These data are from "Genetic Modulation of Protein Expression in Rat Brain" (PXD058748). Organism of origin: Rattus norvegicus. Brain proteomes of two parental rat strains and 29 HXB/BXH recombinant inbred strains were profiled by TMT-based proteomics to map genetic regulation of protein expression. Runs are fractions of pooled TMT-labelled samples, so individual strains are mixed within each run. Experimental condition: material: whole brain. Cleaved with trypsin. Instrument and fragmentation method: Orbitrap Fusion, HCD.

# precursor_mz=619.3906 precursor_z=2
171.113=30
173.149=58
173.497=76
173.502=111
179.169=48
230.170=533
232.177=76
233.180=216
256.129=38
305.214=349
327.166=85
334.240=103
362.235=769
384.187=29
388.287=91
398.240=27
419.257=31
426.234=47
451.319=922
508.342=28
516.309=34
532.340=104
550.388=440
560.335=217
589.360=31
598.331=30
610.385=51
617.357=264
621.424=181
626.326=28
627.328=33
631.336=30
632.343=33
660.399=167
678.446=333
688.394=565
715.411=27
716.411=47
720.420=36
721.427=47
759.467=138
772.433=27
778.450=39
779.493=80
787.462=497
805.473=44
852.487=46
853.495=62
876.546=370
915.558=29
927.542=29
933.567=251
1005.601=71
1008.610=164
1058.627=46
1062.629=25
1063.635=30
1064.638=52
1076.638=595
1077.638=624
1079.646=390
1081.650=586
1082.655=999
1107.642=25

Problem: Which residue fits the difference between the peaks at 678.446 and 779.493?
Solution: Taking the difference yields 101.047, in agreement with threonine (T), residue mass 101.048.

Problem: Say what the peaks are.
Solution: int AV = 171.113; int PTG = 256.129; intact tag = 305.214; int PTGA = 327.166; a1 = 334.240; b1 = 362.235; int PTGAV = 426.234; y1 = 451.319; a3 = 532.340; y2 = 550.388; b3 = 560.335; a4 = 589.360; parent-H2O 2+ = 610.385; b4 = 617.357; y3 = 621.424; a5 = 660.399; y4 = 678.446; b5 = 688.394; a6 = 759.467; y5 = 779.493; b6 = 787.462; y6 = 876.546

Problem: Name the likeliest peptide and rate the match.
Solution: [TMTpro]-GPTGAVK[TMTpro] (firm)

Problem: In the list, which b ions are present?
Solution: b1, b3, b4, b5 and b6.

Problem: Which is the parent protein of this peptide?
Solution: Similar to human chromosome 12 open reading frame 75 (C7h12orf75, A0A0G2KB69), residues 16 to 22.